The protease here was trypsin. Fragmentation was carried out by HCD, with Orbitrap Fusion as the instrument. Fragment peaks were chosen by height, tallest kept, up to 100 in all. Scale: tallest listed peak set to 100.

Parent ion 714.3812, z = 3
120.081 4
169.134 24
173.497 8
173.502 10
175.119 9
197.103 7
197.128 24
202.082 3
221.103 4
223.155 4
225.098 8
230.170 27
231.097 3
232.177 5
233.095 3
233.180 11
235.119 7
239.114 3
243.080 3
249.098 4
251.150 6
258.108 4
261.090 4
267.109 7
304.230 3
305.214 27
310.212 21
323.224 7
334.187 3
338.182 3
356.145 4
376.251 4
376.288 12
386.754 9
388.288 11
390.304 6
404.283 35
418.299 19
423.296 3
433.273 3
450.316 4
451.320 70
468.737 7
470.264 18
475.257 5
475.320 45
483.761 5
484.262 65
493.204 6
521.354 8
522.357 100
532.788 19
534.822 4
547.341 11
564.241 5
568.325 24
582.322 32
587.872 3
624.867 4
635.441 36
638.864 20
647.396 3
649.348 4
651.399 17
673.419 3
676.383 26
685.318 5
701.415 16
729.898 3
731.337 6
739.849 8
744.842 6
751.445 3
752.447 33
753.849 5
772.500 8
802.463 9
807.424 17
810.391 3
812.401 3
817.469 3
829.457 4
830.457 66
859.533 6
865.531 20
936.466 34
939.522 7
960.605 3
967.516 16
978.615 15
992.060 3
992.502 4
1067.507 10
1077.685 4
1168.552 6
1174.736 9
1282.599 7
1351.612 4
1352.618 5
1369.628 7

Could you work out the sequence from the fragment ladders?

The 3+ precursor ion, m/z 714.3812, has neutral mass 2140.122 Da.

y ions read from the C-terminal end; the starting point is water plus a proton (19.018):
y1 451.320: +432.302 = K(+304.21)
y2 522.357: +71.037 = A
y3 635.441: +113.084 = L/I
y4 772.500: +137.059 = H
y5 859.533: +87.033 = S
Whole peptide (MH+) minus the last y ion: 1281.60 = residues not identified by this step

b series | from N-terminus | start H+ (1.007):
b1 418.299: +417.292 = L/I with the terminal +304.21
b2 547.341: +129.042 = E
b3 676.383: +129.042 = E
b4 807.424: +131.041 = M
b5 936.466: +129.042 = E
b6 1067.507: +131.041 = M
b7 1168.552: +101.045 = T
b8 1282.599: +114.047 = N
b9 1369.628: +87.029 = S

The spectrum matches [+304.2071]-IEEMEMTNSHLAK[+304.2071], whose calculated mass is 2140.115 Da. The mass differences alone cannot distinguish L from I.

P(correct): 99%
Peak identities: 451.32 y1, 522.36 y2, 635.44 y3, 772.50 y4, 386.75 y4^2, 859.53 y5, 418.30 b1, 547.34 b2, 676.38 b3, 807.42 b4, 936.47 b5, 1067.51 b6, 1168.55 b7, 1282.60 b8, 1369.63 b9, 753.85 b10^2, 810.39 b11^2, 1351.61 b9-H2O, 744.84 b10-H2O^2, 390.30 a1, 338.18 internal SHL, 305.21 cleaved tag, 1352.62 b9-H2O isotope